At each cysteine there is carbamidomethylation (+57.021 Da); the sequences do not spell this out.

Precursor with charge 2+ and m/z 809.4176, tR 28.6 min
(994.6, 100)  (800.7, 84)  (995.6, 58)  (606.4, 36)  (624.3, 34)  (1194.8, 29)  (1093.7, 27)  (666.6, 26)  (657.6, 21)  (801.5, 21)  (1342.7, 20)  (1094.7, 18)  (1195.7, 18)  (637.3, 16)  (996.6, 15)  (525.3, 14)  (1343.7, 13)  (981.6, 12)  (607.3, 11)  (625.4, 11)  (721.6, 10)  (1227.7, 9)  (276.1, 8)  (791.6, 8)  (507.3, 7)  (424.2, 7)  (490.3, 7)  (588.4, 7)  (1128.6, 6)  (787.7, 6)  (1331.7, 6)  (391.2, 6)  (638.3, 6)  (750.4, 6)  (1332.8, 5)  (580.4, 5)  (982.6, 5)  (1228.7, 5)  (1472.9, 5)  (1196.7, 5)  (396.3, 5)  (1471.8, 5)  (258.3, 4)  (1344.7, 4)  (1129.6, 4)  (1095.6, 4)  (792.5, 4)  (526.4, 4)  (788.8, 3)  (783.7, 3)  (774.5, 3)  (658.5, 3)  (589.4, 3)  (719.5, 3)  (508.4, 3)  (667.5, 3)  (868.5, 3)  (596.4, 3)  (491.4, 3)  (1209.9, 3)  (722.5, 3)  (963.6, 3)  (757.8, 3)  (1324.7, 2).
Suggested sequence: TGQHTVPFIFVDEK
Match confidence: confident, 99%
Formula: C75H112N18O22
Monoisotopic mass: 1616.8199 Da
Bonds covered: 10 of 13
Species: Eubacterium limosum
Stretches of unproven order: T1-Q3, P7-F8
Peak labels: 276.1 is y2 +EK; 391.2 is y3 +D; 490.3 is y4 +V; 637.3 is y5 +F; 750.4 is y6 +I; 994.6 is y8 +PF; 1093.7 is y9 +V; 1194.8 is y10 +T; 1331.7 is y11 +H; 666.6 is y11^2+; 424.2 is b4; 525.3 is b5 +T; 624.3 is b6 +V; 868.5 is b8 +PF; 981.6 is b9 +I; 1128.6 is b10 +F; 1227.7 is b11 +V; 1342.7 is b12 +D; 1471.8 is b13 +E; 258.3 is y2-H2O; 657.6 is y11-H2O^2+; 507.3 is b5-H2O; 606.4 is b6-H2O; 963.6 is b9-H2O; 1324.7 is b12-H2O; 396.3 is a4; 596.4 is a6; 721.6 is y12-H2O^2+ or b7; 800.7 is p-H2O^2+; 491.4 is y4 13C; 526.4 is b5 13C; 625.4 is b6 13C; 638.3 is y5 13C; 982.6 is b9 13C; 995.6 is y8 13C; 1094.7 is y9 13C; 1129.6 is b10 13C; 1195.7 is y10 13C; 1228.7 is b11 13C; 1332.8 is y11 13C; 1343.7 is b12 13C; 1472.9 is b13 13C

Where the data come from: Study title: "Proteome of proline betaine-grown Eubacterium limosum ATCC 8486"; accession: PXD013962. Sampled organism(s): Eubacterium limosum. Conditions of this sample: strain: ATCC 8486; material: cells; medium: defined medium with 50 mM proline betaine; treatment: growth substrate proline betaine. Digested with trypsin. Which instrument? Orbitrap Fusion. Fragment masses are of low resolution, good to about 0.5 m/z.